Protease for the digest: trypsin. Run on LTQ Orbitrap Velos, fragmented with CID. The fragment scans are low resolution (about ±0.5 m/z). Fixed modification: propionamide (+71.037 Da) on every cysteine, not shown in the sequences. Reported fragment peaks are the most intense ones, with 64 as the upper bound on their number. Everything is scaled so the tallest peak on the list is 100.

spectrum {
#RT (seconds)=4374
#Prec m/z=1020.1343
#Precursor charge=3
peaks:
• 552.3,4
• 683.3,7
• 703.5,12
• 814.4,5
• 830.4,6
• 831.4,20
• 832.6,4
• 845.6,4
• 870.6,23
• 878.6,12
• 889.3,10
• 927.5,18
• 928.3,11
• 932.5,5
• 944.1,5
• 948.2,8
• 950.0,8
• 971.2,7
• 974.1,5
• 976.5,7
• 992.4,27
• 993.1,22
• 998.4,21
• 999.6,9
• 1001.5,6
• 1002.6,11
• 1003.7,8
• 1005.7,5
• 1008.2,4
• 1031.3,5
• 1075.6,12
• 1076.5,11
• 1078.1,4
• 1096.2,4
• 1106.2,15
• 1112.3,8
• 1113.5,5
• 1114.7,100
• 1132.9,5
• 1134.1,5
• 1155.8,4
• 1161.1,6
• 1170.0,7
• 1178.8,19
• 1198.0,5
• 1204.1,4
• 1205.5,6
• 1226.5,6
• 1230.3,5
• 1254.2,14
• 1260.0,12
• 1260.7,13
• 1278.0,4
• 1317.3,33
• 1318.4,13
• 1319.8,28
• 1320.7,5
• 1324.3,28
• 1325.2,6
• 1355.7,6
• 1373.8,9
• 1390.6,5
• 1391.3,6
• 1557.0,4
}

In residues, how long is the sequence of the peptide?
The peptide has 26 residues.

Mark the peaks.
552.3 y4; 683.3 y5; 830.4 y6; 998.4 y8; 1112.3 y9; 1226.5 y10; 1355.7 y11; 870.6 y15 2+; 944.1 y16 2+; 992.4 y17 2+; 1114.7 y19 2+; 1178.8 y20 2+; 1260.0 y21 2+; 1324.3 y22 2+; 1373.8 y23 2+; 703.5 b6; 831.4 b7; 1075.6 b9; 974.1 b17 2+; 1254.2 b22 2+; 814.4 b7-NH3; 1106.2 b20-H2O 2+ or y19-NH3 2+; 1319.8 b11 or b23 2+; 832.6 b7 iso1; 999.6 y8 iso1; 1113.5 y9 iso1

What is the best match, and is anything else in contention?
NVVVQYQPFPM(+15.99)PSSLENNPAFMMDMR
Confidence: 0.99

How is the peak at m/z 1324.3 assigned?
The ion at m/z 1324.3 is y22 2+, corresponding to the last 22 residues (QYQPFPMPSSLENNPAFMMDMR), charge 2+.

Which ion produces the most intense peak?
The peak at m/z 1114.7 is assigned to y19 2+, which represents the last 19 residues (PFPMPSSLENNPAFMMDMR), charge 2+.